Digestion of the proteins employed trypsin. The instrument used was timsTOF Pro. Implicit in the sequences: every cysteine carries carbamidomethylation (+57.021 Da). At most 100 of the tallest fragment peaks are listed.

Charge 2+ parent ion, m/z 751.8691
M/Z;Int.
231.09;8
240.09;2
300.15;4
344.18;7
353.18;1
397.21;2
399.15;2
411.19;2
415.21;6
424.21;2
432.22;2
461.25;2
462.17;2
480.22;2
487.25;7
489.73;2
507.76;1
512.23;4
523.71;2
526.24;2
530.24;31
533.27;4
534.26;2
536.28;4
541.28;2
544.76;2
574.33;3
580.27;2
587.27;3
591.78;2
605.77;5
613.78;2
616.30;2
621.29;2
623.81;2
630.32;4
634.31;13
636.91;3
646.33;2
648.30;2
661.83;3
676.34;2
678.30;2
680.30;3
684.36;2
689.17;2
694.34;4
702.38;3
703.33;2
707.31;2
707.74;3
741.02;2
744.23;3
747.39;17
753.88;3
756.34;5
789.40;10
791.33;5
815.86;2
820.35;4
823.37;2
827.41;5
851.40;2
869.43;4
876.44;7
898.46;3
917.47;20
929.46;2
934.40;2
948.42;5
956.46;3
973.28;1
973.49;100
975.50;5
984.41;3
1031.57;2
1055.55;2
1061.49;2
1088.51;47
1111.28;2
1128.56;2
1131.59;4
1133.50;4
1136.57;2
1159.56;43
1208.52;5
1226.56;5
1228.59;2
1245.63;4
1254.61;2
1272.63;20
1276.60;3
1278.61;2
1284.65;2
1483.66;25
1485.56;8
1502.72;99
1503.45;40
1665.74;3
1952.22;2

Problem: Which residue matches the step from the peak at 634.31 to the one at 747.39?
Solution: Observed 113.08, residue mass 113.08, matched to leucine or isoleucine (L/I).

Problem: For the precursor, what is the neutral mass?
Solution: 1501.724 Da = 2 × (m/z − 1.00728).

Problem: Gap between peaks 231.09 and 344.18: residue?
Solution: The step is 113.09; leucine or isoleucine (L/I) has residue mass 113.08 and matches it.

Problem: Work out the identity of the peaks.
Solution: 432.22 y3 +EQR | 533.27 y4 +T | 634.31 y5 +T | 747.39 y6 +I | 876.44 y7 +E | 973.49 y8 +P | 487.25 y8++ | 1088.51 y9 +D | 544.76 y9++ | 1159.56 y10 +A | 580.27 y10++ | 1272.63 y11 +I | 231.09 b2 +TE | 344.18 b3 +I | 415.21 b4 +A | 530.24 b5 +D | 756.34 b7 +PE | 869.43 b8 +I | 616.30 y5-H2O | 956.46 y8-NH3 | 1254.61 y11-H2O | 512.23 b5-H2O | 851.40 b8-H2O | 1502.72 precursor | 300.15 internal IAD

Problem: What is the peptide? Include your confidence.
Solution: TEIADPEITTEQR, 99%
Looks chimeric with: EIATHQETSQTLQSELNQAK (3+, m/z 752.70): 702.38 y6 | 789.40 y7 | 917.47 y8 | 1131.59 y10 | 1226.56 b11